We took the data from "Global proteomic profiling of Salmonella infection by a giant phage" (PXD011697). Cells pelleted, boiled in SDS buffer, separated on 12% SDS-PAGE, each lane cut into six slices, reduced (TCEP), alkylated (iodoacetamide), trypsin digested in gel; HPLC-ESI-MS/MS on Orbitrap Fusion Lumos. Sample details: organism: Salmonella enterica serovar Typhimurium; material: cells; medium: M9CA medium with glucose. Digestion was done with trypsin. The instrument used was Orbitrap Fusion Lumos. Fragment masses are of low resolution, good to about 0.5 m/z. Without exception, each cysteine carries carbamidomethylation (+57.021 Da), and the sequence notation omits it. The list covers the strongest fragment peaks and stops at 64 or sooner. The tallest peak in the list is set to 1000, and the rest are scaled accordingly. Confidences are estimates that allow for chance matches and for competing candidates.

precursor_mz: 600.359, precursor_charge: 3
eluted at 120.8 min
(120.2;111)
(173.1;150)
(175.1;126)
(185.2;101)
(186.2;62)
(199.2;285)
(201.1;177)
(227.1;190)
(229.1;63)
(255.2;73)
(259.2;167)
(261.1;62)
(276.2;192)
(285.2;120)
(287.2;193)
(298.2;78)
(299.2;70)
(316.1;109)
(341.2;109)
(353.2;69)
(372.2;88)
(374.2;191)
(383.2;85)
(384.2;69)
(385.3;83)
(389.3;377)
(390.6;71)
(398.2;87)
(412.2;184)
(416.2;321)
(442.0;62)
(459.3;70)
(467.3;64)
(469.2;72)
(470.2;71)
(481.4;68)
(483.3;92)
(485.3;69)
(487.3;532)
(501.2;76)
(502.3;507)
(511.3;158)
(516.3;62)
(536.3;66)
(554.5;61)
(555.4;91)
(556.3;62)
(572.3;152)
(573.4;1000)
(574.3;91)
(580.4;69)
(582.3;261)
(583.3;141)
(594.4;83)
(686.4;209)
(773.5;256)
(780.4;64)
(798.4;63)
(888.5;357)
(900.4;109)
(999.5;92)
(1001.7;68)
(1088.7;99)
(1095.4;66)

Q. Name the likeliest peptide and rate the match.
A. LLNAVSLSLDSLALLTR [0.99]

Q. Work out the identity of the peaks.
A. 175.1 -> y1+; 199.2 -> a2+; 227.1 -> b2+; 259.2 -> y2-NH3+; 276.2 -> y2+; 287.2 -> y5++; 341.2 -> b3+; 372.2 -> y3-NH3+; 389.3 -> y3+; 412.2 -> b4+; 483.3 -> a5+; 485.3 -> y4-NH3+; 501.2 -> y9++; 502.3 -> y4+; 511.3 -> b5+; 555.4 -> y5-H2O+; 573.4 -> y5+; 574.3 -> y5+ 13C; 580.4 -> b6-H2O+; 594.4 -> parent-H2O+++; 686.4 -> y6+; 773.5 -> y7+; 780.4 -> b8-H2O+; 798.4 -> b8+; 888.5 -> y8+; 1001.7 -> y9+; 1088.7 -> y10+

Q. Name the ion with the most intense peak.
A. Peak m/z 573.4 -> y5+: the last 5 residues (ALLTR), charge 1+.

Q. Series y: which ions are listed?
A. y1, y2, y3, y4, y5, y6, y7, y8, y9 and y10.

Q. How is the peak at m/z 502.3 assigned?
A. That peak, m/z 502.3, is y4+: the last 4 residues (LLTR), charge 1+.